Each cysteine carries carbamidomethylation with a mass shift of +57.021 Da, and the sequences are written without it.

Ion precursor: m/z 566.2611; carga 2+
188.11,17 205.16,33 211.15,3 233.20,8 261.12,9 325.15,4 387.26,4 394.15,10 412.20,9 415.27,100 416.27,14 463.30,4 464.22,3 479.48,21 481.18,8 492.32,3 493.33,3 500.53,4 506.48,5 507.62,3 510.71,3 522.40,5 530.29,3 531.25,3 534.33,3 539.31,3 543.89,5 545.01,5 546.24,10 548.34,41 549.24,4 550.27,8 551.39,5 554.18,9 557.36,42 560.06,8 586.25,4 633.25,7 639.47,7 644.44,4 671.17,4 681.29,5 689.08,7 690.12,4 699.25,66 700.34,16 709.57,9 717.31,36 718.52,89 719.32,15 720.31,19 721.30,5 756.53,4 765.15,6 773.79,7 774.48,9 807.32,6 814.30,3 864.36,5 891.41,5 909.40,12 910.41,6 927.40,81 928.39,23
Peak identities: y(1) +W at 205.16, y(3) +PL at 415.27, y(4) +M at 546.24, y(5) +S at 633.25, y(6) +S at 720.31, y(7) +S at 807.32, y(8) +G at 864.36, b(4) at 325.15, b(5) +S at 412.20, b(7) +SS at 586.25, b(8) +M at 717.31, b(9) +P at 814.30, b(10) +L at 927.40, y(1)-NH3 at 188.11, b(5)-H2O at 394.15, b(6)-H2O at 481.18, b(8)-H2O at 699.25, b(10)-H2O at 909.40, parent-H2O²⁺ at 557.36, y(3) M+1 at 416.27, b(8)-H2O M+1 at 700.34, y(6) M+1 at 721.30, b(10) M+1 at 928.39
Possible identities:
1) [-17.0265]-QGVGSSSMPLW | firm, 99%
Modified residues: cyclisation to pyroglutamate on the N-terminus
Matched intensity: 60%
Species: Homo sapiens
Residues whose order the peaks leave open: Q1-V3

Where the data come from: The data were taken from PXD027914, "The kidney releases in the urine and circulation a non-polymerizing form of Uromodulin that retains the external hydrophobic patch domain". The sample comes from Homo sapiens. Protein digestion was performed with chymotrypsin. Fragmentation technique: CID. MS2 resolution: low (0.5 m/z tolerance).